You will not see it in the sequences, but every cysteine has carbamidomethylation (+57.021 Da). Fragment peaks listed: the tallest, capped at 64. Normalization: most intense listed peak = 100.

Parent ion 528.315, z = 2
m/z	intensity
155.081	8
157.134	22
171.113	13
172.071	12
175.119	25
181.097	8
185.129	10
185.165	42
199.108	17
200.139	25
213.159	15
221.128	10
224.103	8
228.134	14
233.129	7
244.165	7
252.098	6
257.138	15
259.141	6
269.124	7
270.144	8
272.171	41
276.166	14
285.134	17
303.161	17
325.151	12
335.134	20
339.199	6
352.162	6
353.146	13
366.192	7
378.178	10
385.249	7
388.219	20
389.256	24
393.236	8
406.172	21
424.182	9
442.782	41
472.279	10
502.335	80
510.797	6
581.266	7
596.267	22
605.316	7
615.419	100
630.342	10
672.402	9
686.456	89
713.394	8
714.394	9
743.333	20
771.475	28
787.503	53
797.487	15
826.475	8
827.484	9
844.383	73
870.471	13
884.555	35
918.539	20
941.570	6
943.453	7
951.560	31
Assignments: 175.119 y1 | 276.166 y2 | 502.335 y4 | 615.419 y5 | 686.456 y6 | 787.503 y7 | 884.555 y8 | 442.782 y8^2 | 941.570 y9 | 172.071 b2 | 269.124 b3 | 259.141 y2-NH3 | 385.249 y7-H2O^2 | 252.098 b3-NH3 | 352.162 b4-H2O | 353.146 b4-NH3 | 424.182 b5-NH3 | 155.081 internal GP | 157.134 internal AI-CO | 171.113 internal PT-CO | 181.097 internal PT-H2O | 185.129 internal AI | 199.108 internal PT | 270.144 internal PTA
Potential peptides:
#1 NGPTAIILTR, 99%
Elemental formula: C46H82N14O14; Monoisotopic mass: 1054.6135 Da; Source protein: Transketolase (tkt, O67642); Taxon: Aquifex aeolicus; Precursor neutral mass: 1054.615 Da
Probably co-isolated: LVTFYEER/2 at m/z 528.77, with 213.159 b2 | 596.267 y4 | 743.333 y5 | 844.383 y6 | 943.453 y7

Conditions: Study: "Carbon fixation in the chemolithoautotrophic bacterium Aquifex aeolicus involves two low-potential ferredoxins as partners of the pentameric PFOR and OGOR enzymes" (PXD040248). Biological source: Aquifex aeolicus. The sample: strain: VF5; material: cells; medium: SME mineral medium with thiosulfate under H2/CO2; time: late exponential phase; extract: total protein extract (5% SDS), S-Trap digestion. Digested with trypsin. Fragmentation by HCD; spectra measured on Q Exactive.